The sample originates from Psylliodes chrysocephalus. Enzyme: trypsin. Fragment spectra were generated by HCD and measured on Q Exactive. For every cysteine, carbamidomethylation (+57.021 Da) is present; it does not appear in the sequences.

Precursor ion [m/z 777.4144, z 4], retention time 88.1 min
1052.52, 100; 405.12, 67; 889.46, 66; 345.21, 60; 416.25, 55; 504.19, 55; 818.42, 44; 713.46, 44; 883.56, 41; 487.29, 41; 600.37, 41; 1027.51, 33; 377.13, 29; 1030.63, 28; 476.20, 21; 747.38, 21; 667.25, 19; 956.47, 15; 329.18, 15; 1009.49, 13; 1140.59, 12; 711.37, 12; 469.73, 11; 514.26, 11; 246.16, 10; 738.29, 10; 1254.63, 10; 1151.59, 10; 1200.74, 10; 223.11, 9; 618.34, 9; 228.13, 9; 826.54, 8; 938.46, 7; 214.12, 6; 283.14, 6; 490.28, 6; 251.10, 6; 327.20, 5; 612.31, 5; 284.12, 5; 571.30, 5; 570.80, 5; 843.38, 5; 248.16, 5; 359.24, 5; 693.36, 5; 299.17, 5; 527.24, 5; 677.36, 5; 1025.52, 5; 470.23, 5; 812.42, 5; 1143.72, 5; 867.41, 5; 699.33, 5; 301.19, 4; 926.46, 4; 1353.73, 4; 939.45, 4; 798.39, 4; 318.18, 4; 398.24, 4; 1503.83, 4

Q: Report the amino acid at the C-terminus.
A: Lysine, K.

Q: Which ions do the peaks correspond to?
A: y2 248.16; y3 345.21; y4 416.25; y5 487.29; y6 600.37; y7 713.46; y8 826.54; y9 883.56; y10 1030.63; y11 1143.72; y12 1200.74; b4 329.18; b8 711.37; b9 798.39; b11 956.47; b12 1027.51; b13 1140.59; b14 1254.63; y3-H2O 327.20; y4-H2O 398.24; b8-H2O 693.36; b11-H2O 938.46; b12-H2O 1009.49; a4 301.19; int NV 214.12; int SY-CO 223.11; int IN 228.13; int SY 251.10; int PAD 284.12; int AIN 299.17; int GLF 318.18

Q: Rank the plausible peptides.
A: AIGSPADVSSAAINVSYSDTGLFGILLAAPTK
Probability correct: 0.99